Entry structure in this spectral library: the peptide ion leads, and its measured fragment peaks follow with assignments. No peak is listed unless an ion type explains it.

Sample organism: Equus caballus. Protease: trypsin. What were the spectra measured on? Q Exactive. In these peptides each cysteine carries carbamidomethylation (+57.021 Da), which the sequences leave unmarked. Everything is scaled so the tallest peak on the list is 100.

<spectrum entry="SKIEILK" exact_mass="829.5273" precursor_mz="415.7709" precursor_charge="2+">
<mz>130.086 147.113 198.124 199.108 199.181 215.139 216.134 225.123 227.176 242.186 243.134 260.197 311.209 329.218 338.207 353.218 355.271 356.218 371.229 373.281 440.250 458.261 469.303 484.314 502.323 543.350 553.336 571.345 597.396 615.408 743.497</mz>
<intensity>63 77 12 9 9 26 41 3 8 13 100 57 13 13 2 2 2 50 2 24 6 12 4 13 21 6 4 10 2 57 2</intensity>
<assignment>"y1-NH3" "y1" "b2-H2O" "b2-NH3" "internal-IL-CO" "internal-IE-CO" "b2" "internal-IE-H2O" "internal-IL" "y2-H2O" "internal-IE" "y2" "b3-H2O" "b3" "internal-IEI-H2O" "internal-KIE-H2O" "y3-H2O" "internal-IEI" "internal-KIE" "y3" "b4-H2O" "b4" "internal-IEIL" "y4-H2O" "y4" "a5" "b5-H2O" "b5" "y5-H2O" "y5" "y6"</assignment>
</spectrum>
Certainty: 98%